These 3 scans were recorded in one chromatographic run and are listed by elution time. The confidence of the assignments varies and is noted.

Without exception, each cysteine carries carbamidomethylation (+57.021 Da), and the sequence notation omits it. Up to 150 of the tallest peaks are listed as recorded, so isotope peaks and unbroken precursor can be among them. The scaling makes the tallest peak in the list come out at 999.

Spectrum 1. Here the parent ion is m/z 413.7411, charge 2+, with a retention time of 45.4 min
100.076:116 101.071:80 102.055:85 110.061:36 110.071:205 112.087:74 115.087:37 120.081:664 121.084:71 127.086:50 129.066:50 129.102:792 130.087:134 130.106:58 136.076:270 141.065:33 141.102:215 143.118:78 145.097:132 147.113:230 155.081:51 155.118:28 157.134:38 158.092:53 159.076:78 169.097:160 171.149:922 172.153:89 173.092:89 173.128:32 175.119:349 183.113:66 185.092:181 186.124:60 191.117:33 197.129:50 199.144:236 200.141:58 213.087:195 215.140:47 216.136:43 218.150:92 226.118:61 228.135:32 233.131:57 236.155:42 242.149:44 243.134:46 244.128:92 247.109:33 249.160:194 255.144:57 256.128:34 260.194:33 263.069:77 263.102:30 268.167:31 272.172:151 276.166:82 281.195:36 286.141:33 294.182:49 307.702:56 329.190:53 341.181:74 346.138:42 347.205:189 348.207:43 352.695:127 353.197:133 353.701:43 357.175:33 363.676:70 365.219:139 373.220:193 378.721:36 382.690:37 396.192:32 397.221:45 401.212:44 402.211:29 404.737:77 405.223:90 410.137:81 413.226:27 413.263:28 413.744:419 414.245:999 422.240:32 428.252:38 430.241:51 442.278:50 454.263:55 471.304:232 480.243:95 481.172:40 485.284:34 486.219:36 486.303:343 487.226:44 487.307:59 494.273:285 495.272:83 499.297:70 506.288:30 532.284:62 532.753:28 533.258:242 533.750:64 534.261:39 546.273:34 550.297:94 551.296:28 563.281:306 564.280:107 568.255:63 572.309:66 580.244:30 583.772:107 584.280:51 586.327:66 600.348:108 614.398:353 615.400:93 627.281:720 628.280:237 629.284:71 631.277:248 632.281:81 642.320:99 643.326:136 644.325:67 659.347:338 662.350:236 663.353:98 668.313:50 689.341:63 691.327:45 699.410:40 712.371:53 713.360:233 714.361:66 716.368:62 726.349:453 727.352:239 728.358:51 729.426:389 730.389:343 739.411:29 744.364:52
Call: PDKLTPR
Estimated confidence: confident, 99%
Alternatives: none close
Identified fragments:
175.119,y1
272.172,y2
373.220,y3
486.303,y4
614.398,y5
307.702,y5++
729.426,y6
365.219,y6++
213.087,b2
341.181,b3
454.263,b4
158.092,y1-NH3
255.144,y2-NH3
185.092,a2
404.737,precursor-H2O++
413.744,precursor++
112.087,Imm-R-NH3
487.307,y4 isotope
615.400,y5 isotope

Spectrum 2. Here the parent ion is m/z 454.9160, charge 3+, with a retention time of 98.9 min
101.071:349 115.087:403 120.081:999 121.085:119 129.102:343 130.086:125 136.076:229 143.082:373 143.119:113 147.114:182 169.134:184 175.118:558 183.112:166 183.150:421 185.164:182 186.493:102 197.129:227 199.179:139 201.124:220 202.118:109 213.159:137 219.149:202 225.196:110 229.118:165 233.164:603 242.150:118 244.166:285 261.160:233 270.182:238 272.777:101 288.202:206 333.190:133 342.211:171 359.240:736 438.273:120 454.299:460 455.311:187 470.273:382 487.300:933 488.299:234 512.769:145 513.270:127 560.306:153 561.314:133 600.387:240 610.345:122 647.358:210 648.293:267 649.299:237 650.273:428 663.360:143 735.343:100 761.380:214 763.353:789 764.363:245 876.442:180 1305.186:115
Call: AAVPSAELLQAIR with an aluminium ion in place of three protons (+23.958 Da); the site is not settled
Estimated confidence: fairly confident, 90%
Alternatives: none close
Identified fragments:
175.118,y1
288.202,y2
359.240,y3
487.300,y4
600.387,y5
512.769,y9++
143.082,b2
242.150,b3
650.273,b7
763.353,b8
876.442,b9
342.211,y3-NH3
470.273,y4-NH3
115.087,a2
169.134,VP-CO internal
197.129,VP internal
101.071,Imm-Q
513.270,y9++ isotope
764.363,b8 isotope

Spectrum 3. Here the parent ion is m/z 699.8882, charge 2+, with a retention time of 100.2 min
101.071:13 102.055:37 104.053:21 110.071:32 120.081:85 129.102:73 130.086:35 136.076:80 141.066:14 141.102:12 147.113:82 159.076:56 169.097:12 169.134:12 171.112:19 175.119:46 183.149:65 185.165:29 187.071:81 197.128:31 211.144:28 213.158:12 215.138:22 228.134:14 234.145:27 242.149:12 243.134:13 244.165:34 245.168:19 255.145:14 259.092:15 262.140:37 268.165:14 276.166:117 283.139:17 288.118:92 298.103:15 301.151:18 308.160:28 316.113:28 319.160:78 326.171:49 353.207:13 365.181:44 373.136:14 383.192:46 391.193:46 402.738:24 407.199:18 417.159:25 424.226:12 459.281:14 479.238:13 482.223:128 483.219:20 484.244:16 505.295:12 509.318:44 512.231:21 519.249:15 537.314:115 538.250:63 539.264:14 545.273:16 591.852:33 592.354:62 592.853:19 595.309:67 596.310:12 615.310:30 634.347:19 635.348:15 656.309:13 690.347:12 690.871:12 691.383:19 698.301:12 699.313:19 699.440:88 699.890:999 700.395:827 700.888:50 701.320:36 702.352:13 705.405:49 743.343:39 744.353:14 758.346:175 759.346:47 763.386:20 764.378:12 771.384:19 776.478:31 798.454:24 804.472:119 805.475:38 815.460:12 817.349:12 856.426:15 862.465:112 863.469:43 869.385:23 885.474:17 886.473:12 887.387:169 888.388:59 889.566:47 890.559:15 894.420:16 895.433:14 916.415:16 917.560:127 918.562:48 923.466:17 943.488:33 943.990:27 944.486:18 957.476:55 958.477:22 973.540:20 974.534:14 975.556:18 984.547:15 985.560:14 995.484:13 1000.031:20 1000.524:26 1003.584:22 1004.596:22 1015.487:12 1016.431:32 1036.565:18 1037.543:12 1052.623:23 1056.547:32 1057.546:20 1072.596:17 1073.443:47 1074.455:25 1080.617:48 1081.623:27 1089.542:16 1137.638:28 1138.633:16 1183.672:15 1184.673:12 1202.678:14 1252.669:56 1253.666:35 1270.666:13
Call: RN[-17.0265]GLIPAVIYGDK
Estimated confidence: leaning, 70%
Alternatives: none close
Identified fragments:
147.113,y1
262.140,y2
319.160,y3
482.223,y4
595.309,y5
862.465,y8
975.556,y9
424.226,b4
537.314,b5
705.405,b7
353.207,b7++
804.472,b8
402.738,b8++
917.560,b9
459.281,b9++
1080.617,b10
1137.638,b11
1252.669,b12
129.102,y1-H2O
130.086,y1-NH3
301.151,y3-H2O
407.199,b4-NH3
509.318,a5
776.478,a8
889.566,a9
1052.623,a10
691.383,precursor-NH3++
699.890,precursor++
268.165,PAV internal
136.076,Imm-Y
596.310,y5 isotope
700.395,precursor++ isotope
805.475,b8 isotope
863.469,y8 isotope
918.562,b9 isotope
1081.623,b10 isotope
1138.633,b11 isotope
1253.666,b12 isotope

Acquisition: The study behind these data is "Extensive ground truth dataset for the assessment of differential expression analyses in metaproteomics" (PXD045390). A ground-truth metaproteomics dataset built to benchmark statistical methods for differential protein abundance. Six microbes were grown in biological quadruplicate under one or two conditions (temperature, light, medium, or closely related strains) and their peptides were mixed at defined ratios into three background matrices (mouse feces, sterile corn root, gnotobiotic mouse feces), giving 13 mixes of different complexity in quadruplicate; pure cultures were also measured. The digest was prepared with trypsin. Acquisition: HCD on Orbitrap Exploris 480.